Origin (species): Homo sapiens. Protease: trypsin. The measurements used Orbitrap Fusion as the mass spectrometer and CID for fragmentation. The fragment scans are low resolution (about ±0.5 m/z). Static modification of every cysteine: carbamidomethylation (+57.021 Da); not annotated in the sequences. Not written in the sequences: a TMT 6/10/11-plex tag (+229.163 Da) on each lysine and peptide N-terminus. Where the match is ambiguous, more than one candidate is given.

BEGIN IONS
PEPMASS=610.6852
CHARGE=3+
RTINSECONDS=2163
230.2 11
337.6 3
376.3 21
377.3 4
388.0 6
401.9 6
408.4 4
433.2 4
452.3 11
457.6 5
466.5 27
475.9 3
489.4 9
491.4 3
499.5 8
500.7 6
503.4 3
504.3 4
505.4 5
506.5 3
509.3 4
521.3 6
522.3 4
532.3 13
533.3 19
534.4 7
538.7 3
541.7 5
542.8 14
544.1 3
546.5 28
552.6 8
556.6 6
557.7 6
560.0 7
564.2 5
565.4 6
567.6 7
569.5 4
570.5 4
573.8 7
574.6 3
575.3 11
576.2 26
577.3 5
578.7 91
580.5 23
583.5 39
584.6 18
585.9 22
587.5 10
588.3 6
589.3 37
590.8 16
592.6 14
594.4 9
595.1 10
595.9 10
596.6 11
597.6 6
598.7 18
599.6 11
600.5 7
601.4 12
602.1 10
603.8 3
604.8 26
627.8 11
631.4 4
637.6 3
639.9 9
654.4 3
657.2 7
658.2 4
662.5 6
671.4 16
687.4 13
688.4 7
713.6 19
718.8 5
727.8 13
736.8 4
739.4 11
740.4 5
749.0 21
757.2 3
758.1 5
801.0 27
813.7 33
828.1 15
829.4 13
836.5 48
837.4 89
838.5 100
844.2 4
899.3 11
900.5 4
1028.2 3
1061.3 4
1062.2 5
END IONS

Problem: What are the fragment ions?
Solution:
376.3 y1
489.4 y2
576.2 y3
739.4 y4
578.7 y7^2+
466.5 b4^2+
546.5 b5^2+
627.8 b6^2+
671.4 b7^2+
727.8 b8^2+
604.8 prec-H2O^3+
377.3 y1 isotope
577.3 y3 isotope
740.4 y4 isotope

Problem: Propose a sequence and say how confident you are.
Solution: SKQECYSLK
Posterior probability: 0.99

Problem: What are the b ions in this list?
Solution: b4, b5, b6, b7 and b8.